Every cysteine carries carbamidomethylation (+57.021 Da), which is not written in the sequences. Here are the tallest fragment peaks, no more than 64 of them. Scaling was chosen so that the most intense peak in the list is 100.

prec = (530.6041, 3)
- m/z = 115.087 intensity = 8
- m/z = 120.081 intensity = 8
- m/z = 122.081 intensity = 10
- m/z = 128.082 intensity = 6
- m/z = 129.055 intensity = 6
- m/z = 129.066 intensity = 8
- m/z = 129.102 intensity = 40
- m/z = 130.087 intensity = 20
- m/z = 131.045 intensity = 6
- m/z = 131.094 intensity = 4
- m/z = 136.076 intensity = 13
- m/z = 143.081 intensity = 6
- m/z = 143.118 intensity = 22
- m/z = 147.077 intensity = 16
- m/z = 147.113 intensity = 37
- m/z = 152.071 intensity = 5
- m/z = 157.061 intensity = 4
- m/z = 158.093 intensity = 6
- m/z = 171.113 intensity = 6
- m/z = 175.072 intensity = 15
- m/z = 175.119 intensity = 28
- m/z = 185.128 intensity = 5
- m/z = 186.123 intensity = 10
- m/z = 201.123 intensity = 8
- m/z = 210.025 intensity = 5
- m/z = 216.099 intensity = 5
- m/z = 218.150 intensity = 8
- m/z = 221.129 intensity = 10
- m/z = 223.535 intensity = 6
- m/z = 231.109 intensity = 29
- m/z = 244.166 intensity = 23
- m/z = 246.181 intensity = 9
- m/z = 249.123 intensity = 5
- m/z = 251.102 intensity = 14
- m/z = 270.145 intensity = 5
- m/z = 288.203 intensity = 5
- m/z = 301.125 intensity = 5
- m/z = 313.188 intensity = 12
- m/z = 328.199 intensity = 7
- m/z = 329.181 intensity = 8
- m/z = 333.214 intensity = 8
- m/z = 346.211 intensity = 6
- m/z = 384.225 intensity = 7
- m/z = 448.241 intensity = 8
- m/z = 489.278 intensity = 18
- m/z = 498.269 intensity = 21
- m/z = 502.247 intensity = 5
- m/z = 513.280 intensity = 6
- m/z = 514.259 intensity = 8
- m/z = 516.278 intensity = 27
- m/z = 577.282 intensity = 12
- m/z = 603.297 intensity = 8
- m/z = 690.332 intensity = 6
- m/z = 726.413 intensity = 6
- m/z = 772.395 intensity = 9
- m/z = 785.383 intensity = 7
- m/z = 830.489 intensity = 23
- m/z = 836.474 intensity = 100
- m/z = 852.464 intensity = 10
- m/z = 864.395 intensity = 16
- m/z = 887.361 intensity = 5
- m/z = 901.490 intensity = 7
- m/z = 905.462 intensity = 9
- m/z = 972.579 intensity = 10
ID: KQTASPLSSSTEEPK (confident)
Mods: none | Molecular formula: C66H112N18O27 | Mass error: -2.5 ppm | Share of listed intensity explained: 27% | Bond coverage: 7 of 14
Ions assigned: b2-H2O²⁺ = 120.081 | y1-H2O = 129.102 | y1-NH3 = 130.087 | y1 = 147.113 | y2 = 244.166 | b5-H2O = 498.269 | y4 = 502.247 | b5 = 516.278 | y5 = 603.297 | y6 = 690.332 | b7 = 726.413 | y8 = 864.395

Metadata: The study covers Chlamydomonas reinhardtii and Saccharomyces cerevisiae. Sample conditions: material: cell lysate; medium: full medium with 2% glucose; extract: GFP-Trap co-immunoprecipitation, on-bead tryptic digest. Digest: trypsin. What were the spectra measured on? Q Exactive HF. Charge deconvolution was applied to those fragments whose charge was readable.